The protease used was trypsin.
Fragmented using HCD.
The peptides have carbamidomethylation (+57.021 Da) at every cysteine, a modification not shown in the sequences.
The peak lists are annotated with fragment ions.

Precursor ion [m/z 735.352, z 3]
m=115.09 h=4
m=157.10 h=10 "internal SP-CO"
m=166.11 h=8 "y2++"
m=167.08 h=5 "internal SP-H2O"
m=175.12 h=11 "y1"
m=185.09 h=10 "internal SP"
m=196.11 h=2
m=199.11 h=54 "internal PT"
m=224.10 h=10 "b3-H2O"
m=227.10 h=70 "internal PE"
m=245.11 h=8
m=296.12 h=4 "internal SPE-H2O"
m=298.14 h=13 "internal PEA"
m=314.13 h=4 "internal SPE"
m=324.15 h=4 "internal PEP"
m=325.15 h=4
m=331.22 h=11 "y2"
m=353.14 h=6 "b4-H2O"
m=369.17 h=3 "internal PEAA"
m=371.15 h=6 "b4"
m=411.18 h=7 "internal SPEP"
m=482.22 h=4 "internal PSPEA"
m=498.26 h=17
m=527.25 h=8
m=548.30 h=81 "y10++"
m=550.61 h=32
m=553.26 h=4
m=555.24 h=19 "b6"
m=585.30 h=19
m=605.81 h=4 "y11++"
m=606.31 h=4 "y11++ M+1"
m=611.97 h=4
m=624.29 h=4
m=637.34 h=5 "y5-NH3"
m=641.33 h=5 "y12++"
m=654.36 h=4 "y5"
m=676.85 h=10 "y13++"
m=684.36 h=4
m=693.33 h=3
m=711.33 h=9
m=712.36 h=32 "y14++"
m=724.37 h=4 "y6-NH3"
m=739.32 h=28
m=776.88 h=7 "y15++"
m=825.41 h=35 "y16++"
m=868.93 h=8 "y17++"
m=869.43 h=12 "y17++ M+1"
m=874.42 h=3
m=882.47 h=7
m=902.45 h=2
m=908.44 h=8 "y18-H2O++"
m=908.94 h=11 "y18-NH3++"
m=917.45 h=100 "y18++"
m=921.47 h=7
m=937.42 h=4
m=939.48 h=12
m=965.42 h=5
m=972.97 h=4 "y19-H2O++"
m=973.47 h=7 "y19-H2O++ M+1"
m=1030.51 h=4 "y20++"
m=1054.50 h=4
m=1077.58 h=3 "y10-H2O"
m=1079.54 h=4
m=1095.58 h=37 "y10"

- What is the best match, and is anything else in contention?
  GSPEPSPEAAADGPTVSPPERR 99%

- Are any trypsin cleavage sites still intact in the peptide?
  The chain stayed uncut after R21, which makes 1.